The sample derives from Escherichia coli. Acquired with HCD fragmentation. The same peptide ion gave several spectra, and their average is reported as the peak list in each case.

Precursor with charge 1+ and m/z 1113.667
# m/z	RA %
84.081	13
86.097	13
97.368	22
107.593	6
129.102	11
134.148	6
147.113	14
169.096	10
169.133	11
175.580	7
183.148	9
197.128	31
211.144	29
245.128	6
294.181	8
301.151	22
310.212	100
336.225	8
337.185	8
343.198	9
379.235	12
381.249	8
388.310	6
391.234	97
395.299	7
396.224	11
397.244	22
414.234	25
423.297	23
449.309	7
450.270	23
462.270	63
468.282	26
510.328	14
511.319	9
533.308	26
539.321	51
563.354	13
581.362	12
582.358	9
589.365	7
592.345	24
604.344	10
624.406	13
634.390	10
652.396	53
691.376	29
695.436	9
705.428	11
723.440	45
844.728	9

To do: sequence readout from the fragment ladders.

For the precursor at m/z 1113.667 in charge state 1+, the neutral mass is 1112.660 Da.

y ions read from the C-terminal end; the starting point is water plus a proton (19.018):
y1 147.113: +128.095 = K
y2 294.181: +147.068 = F
y3 391.234: +97.053 = P
y4 462.270: +71.036 = A
y5 533.308: +71.038 = A
y6 604.344: +71.036 = A
y7 691.376: +87.032 = S
MH+ - last y ion: 422.29 = an unassigned stretch

b fragments, read from the N-terminus, starting with one proton (1.007):
b2 211.144: +210.137 = a gap consistent with L/I + P
b3 310.212: +99.068 = V
b4 423.297: +113.085 = L/I
b5 510.328: +87.031 = S
b6 581.362: +71.034 = A
b7 652.396: +71.034 = A
b8 723.440: +71.044 = A
From the end of the b ladder to the whole peptide (MH+, less water): 372.22 = an unassigned stretch

Result: [210.137]VLSAAAPFK, incomplete where a mass is shown. Each L may be isoleucine.

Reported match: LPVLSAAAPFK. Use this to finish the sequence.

Gap 210.137 -> LP (210.137)
Whole peptide: calculated 1112.659 Da, measured 1112.660.

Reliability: 99%
Fragment matches:
84.081	imm(K-NH3)
86.097	imm(L/I)
129.102	y1-H2O+
147.113	y1+
169.096	AP internal
169.133	PV-CO internal
183.148	a2+
197.128	PV internal
211.144	b2+
245.128	PF internal
294.181	y2+
301.151	SAAA internal
310.212	b3+
343.198	LSAA internal
391.234	y3+
395.299	a4+
397.244	PVLS internal
423.297	b4+
462.270	y4+
468.282	PVLSA internal
510.328	b5+
533.308	y5+
539.321	PVLSAA internal
563.354	b6-H2O+
581.362	b6+
582.358	b6+ 13C
604.344	y6+
624.406	a7+
634.390	b7-H2O+
652.396	b7+
691.376	y7+
695.436	a8+
705.428	b8-H2O+
723.440	b8+